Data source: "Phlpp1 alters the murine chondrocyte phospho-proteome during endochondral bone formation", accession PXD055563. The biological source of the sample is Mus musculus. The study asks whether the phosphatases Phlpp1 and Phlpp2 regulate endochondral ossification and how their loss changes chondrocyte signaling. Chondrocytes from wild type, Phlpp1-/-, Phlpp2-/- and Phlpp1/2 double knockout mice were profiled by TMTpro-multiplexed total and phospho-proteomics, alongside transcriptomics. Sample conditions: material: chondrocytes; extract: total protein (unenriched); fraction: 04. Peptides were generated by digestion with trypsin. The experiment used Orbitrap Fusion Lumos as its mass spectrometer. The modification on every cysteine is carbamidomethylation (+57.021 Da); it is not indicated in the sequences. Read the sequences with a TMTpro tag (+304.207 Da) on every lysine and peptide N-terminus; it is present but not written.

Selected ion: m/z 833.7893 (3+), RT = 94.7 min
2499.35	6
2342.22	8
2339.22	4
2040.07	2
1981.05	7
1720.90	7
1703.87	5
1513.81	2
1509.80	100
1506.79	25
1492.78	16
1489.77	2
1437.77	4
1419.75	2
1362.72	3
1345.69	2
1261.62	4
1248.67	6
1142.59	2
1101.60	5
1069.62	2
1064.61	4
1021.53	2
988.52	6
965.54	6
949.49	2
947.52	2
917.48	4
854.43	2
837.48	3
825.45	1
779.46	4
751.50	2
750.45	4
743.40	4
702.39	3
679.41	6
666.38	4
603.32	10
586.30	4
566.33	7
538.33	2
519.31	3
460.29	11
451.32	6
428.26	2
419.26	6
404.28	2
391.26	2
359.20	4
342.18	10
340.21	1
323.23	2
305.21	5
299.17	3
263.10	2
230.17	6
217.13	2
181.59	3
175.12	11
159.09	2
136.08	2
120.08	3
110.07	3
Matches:
1) VDFLPPVGVENREPADATIR [highly likely, 90%]
Modified residues: only the fixed ones; Chemical formula: C105[13C]7H180N28[15N]2O34; Error: +0.3 ppm; Explained intensity: 21%; Cleavages seen: 8 of 19; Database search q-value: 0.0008; Order not shown by the fragments: P5-E10, N11-E13, P14-D16, A17-I19
Fragment matches:
ion	m/z
immonium F	120.08
y1+	175.12
whole tag	305.21
b1+	404.28
y4+	460.29
b2+	519.31
b3+	666.38
y7+	743.40
b4+	779.46
y8-H2O+	854.43
y10+	1142.59
y16-NH3+	1703.87
y16+	1720.90
y18+	1981.05
b16+	2040.07
precursor+	2499.35